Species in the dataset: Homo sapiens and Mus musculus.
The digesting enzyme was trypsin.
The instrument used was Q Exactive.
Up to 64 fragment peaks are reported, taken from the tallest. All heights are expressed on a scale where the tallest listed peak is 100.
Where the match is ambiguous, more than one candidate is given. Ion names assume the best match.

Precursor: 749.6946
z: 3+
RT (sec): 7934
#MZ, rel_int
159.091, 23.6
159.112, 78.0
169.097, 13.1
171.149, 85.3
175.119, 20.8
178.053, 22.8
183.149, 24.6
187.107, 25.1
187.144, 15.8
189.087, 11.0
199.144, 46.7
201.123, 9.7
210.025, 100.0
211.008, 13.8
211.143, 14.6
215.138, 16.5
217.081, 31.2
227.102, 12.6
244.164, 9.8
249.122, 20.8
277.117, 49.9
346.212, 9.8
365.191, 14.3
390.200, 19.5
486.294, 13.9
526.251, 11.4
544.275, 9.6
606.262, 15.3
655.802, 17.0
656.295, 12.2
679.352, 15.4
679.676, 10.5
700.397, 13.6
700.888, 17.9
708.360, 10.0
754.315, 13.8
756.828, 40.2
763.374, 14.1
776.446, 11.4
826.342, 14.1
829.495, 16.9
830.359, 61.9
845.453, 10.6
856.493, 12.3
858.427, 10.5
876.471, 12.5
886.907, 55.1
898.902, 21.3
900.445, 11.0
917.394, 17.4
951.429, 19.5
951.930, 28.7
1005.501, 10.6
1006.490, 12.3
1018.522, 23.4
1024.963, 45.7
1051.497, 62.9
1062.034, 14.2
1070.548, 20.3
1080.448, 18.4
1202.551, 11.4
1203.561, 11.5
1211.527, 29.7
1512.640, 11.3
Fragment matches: 175.119 = y1 +R, 826.342 = y6, 1051.497 = y8 +PK, 526.251 = y8++, 1211.527 = y9 +C[Carbamidomethyl], 606.262 = y9++, 655.802 = y10++ +V, 1512.640 = y12 +SD, 756.828 = y12++, 830.359 = y13++ +F, 886.907 = y14++ +L, 951.429 = y15++ +E, 1024.963 = y16++ +F, 199.144 = b2 +VV, 346.212 = b3 +F, 1018.522 = b9-H2O, 171.149 = a2, 390.200 = internal-FEL, 951.930 = y15++ 13C
Suggested sequence: VVFELFSDVC[Carbamidomethyl]PKTC[Carbamidomethyl]ENFR [0.99]
PTMs: carbamidomethylation on C10 and carbamidomethylation on C14
Theoretical neutral mass: 2246.0500 Da
Mass error: +5.3 ppm
Matched intensity: 42%
Residues the ladder does not order: S7-D8, P11-K12, T13-F17